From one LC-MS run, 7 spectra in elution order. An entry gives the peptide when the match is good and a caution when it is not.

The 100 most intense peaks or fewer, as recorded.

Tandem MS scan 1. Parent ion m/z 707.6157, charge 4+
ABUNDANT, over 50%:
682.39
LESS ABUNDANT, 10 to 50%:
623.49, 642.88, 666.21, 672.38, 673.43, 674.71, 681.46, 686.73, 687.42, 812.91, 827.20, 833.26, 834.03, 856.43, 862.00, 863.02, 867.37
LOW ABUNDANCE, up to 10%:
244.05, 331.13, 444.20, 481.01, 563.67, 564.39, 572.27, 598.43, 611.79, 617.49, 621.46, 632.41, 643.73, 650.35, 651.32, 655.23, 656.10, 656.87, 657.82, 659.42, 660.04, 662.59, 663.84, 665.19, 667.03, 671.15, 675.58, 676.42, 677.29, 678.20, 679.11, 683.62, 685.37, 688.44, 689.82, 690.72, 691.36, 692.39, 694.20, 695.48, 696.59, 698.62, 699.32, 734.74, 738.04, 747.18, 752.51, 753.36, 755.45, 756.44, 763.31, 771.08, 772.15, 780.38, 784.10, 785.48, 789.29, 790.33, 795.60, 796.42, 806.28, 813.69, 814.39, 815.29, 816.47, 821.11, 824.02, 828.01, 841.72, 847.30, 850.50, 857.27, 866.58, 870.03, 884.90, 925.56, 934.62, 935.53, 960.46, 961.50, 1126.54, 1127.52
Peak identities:
ion	m/z
y3 +SPK	331.13
y4 +L	444.20
y5 +Q	572.27
y6 +L	685.37
y8 +FQ	960.46
b11++	642.88
b14++ +PQN[+0.9840]	812.91
b16++ +NE	934.62
b16+++	623.49
b17+++ +F	672.38
b21+++	833.26
b12-H2O++	682.39
Putative IDs:
1. FTHLGHILTYTPQN[+0.9840]NEFQLQLSPK	low, 55%
2. FTHLGHILTYTPQ[+0.9840]NNEFQLQLSPK	very low, 20%
3. FTHLGHILTYTPQNN[+0.9840]EFQLQLSPK	very low, 20%
Positional isomers that this scan does not fully resolve.

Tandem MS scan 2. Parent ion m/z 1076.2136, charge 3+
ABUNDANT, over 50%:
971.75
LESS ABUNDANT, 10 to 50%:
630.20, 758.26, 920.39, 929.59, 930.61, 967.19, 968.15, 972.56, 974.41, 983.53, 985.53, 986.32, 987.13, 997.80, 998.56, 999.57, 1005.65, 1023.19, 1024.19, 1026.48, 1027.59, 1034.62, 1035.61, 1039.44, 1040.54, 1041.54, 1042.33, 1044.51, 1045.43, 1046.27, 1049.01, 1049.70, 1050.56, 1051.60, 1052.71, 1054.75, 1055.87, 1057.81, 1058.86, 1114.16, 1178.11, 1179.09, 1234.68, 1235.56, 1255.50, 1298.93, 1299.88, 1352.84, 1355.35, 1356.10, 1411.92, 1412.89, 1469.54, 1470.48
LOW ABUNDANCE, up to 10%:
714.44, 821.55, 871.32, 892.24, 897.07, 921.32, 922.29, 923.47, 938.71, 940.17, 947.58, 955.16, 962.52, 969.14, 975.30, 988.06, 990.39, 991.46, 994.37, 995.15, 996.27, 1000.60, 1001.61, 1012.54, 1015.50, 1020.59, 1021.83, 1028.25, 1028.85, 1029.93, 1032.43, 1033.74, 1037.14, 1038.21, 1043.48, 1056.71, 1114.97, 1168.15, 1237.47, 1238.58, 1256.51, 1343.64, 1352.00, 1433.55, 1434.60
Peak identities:
ion	m/z
y5	630.20
y6 +Q	758.26
y7 +L	871.32
y10 +QQQ	1255.50
b20++	1050.56
b24++	1298.93
b20-H2O++	1041.54
y10 isotope	1256.51
Putative IDs:
1. QQPADAAARPGVHETLSEIQQQLQLLDNR	high, 90%
PTMs: none | Molecular formula: C136H224N44O47 | Intensity explained: 12% | Bond coverage: 5 of 28

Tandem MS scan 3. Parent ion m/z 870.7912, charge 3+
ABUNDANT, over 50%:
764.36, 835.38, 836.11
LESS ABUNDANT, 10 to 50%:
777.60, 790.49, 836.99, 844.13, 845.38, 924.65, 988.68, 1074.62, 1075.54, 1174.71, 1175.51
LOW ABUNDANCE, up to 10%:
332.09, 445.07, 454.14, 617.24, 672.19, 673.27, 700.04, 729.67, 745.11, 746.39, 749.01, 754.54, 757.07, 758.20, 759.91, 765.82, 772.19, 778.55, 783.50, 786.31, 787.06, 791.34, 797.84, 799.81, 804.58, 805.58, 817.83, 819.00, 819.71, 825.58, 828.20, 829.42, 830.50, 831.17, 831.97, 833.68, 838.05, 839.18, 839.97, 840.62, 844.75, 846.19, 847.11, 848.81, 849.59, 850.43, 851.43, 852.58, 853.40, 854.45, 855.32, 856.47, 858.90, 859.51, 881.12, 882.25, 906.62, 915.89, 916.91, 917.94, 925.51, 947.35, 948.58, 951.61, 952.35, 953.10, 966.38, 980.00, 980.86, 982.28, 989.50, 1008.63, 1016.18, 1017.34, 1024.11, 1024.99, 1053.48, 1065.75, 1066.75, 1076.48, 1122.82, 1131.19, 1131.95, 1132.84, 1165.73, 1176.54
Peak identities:
ion	m/z
y12++	757.07
y13++ +F	830.50
y14++ +T	881.12
y15++ +S	924.65
y16++ +Q	988.68
y17++ +A	1024.11
y18++ +T	1074.62
y19++ +I	1131.19
y20++ +S	1174.71
b8	850.43
y20-H2O+++	777.60
b8 isotope	851.43
Putative IDs:
1. VYSITAQSTFNDLQDLREQILR	high, 90%
PTMs: none | Molecular formula: C114H184N32O38 | Intensity explained: 18% | Bond coverage: 9 of 21

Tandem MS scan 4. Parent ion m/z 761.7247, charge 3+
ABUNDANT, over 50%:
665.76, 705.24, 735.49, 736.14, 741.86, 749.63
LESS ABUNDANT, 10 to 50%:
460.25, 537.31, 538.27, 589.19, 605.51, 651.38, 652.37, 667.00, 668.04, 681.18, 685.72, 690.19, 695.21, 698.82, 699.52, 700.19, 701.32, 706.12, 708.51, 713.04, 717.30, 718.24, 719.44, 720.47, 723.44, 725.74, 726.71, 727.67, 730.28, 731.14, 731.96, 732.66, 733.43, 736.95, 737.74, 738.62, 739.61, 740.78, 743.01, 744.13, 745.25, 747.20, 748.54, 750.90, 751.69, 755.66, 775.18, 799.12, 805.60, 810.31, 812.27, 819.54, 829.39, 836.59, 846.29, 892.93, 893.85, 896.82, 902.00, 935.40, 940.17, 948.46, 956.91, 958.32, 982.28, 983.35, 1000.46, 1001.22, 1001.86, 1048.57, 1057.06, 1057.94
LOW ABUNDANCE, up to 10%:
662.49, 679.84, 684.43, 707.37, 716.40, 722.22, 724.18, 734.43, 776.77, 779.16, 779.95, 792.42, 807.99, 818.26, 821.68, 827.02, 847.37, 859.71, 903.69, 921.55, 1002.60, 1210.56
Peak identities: -
Putative IDs: no confident match

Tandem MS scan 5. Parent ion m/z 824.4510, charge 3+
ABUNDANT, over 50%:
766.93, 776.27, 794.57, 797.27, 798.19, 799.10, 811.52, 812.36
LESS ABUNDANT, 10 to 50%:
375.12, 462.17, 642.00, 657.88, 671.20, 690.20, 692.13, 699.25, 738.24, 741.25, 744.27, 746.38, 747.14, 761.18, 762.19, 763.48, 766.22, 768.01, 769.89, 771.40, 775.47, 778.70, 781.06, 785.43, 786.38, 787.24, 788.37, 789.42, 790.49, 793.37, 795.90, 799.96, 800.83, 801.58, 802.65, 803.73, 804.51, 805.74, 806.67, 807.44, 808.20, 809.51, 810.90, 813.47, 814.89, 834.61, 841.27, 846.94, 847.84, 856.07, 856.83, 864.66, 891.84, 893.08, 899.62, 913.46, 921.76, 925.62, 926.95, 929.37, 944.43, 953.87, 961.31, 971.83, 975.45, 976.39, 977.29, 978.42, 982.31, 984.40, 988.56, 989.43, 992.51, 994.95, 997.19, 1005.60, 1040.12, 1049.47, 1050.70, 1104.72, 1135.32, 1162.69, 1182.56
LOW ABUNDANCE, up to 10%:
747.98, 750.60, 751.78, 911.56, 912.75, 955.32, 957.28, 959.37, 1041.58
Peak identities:
ion	m/z
y3 +SLR	375.12
y4 +S	462.17
y6 +DL	690.20
y7 +A	761.18
b7	812.36
b8 +L	925.62
b10 +QE	1182.56
b14++	806.67
b15++ +V	856.07
b18++ +ADL	1005.60
y7 isotope	762.19
b7 isotope	813.47
Putative IDs:
1. [+57.0215]-IISLSQLLQEDSLNVADLSSLR	low, 40%
2. other	low, 60%

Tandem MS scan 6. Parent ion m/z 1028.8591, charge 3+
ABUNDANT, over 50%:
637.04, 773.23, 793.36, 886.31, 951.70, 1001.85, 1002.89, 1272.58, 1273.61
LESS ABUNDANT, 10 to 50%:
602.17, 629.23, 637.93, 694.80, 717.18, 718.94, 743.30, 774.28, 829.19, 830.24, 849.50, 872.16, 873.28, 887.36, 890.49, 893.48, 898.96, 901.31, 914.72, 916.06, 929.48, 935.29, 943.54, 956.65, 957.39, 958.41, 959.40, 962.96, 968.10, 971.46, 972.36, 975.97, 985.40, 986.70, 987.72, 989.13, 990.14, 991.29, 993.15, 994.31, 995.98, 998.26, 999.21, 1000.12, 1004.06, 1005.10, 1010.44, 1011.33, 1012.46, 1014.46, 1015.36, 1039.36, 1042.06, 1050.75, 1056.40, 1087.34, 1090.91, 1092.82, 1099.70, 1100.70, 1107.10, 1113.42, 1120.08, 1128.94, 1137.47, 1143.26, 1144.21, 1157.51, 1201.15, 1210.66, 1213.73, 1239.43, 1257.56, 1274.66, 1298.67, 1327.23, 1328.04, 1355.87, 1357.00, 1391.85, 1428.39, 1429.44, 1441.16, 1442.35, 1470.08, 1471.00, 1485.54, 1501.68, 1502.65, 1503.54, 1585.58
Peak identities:
ion	m/z
y6	773.23
y7 +L	886.31
y8 +A	957.39
y15++	829.19
y19++	1015.36
y21++ +LA	1107.10
b9	872.16
b10 +L	985.40
b11 +A	1056.40
b16	1485.54
b19++ +LDD	914.72
b25++	1213.73
b8 or b16++	743.30
y18++ or b20++	971.46
y10 or b12	1143.26
y6 isotope	774.28
y7 isotope	887.36
y8 isotope	958.41
Putative IDs:
1. LTLSGDVGELASGDLGLDDLDAALNNLE[+57.0215]VK	very low, 20%
2. [+57.0215]-LTLSGDVGELASGDLGLDDLDAALNNLEVK	very low, 10%
3. other	moderate, 70%
Positional isomers that this scan does not fully resolve.

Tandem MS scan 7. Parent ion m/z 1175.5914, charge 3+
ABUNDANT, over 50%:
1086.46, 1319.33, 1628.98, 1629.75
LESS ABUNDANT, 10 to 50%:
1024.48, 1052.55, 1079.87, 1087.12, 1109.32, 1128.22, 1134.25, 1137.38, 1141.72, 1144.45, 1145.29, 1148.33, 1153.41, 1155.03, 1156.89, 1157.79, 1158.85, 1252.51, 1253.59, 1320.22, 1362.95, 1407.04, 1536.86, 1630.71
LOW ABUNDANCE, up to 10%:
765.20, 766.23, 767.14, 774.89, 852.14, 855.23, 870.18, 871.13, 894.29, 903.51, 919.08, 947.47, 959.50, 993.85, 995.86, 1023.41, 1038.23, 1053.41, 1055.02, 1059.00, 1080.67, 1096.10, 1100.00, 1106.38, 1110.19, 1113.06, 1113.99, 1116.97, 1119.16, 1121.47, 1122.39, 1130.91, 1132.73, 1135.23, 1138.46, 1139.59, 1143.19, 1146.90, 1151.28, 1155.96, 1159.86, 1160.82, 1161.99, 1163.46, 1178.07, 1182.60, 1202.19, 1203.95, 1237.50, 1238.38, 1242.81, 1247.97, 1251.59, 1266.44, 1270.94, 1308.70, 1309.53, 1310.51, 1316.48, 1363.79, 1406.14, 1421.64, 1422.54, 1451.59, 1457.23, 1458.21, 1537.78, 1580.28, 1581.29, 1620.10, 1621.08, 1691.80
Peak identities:
ion	m/z
y9	1023.41
y11 +DV	1237.50
y12 +A	1308.70
y13 +L	1421.64
y17++	959.50
y20++ +PEE	1137.38
y24++	1319.33
y25++ +S	1362.95
y27++ +TS	1457.23
y28++ +C[+57.0215]	1536.86
y29++ +S	1580.28
y30++ +P	1628.98
y30+++	1086.46
b12	1252.51
b19++	1052.55
b20++ +L	1109.32
b21++ +A	1144.45
b22++ +D	1202.19
y20-H2O++	1128.22
b11-H2O	1121.47
b20-H2O++	1100.00
b10-H2O or y18++	1024.48
b11-NH3 or y10	1122.39
y11 isotope	1238.38
y12 isotope	1309.53
y13 isotope	1422.54
Putative IDs:
1. [+57.0215]-PNPSC[+57.0215]TSSPGPLPEEIRNLLADVETFVADTLK	moderate, 65%
2. other	very low, 35%

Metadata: Proteolytic enzyme: trypsin. Fragmented by CID. Fragments were measured at unit resolution, so match them within 0.5 m/z.